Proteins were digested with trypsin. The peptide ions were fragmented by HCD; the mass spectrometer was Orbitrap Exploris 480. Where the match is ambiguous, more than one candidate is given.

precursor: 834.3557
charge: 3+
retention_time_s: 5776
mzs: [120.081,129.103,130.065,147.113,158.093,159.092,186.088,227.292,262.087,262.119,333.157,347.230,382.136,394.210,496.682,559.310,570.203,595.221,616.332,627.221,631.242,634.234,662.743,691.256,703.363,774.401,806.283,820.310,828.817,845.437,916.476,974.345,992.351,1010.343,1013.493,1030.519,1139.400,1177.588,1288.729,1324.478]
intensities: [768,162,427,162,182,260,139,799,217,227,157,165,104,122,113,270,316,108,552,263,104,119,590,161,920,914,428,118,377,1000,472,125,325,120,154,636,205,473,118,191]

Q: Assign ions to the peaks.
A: y1 = 147.113, y3 = 347.230, y5 = 559.310, y6 = 616.332, y7 = 703.363, y8 = 774.401, y9 = 845.437, y10 = 916.476, y11 = 1030.519, y12 = 1177.588, b8 = 691.256, b9 = 806.283, b11 = 1139.400, b13 = 1324.478, y1-H2O = 129.103, y11-NH3 = 1013.493, b10-H2O = 974.345, internal NA-CO = 158.093, internal NA = 186.088, internal M[Oxidation]N = 262.087, internal FN = 262.119, internal NAF = 333.157, immonium F = 120.081, immonium W = 159.092

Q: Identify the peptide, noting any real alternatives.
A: TN[Deamidated]GGSSGEDWM[Oxidation]NAFNAAASGPDSLK
Confidence in the match: fairly confident, 90%

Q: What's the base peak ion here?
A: The identity of the m/z 845.437 peak is y9: the last 9 residues (AASGPDSLK), charge 1+.

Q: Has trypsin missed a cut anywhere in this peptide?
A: Missed cleavages: none.

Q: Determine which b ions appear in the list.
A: b8, b9, b11 and b13.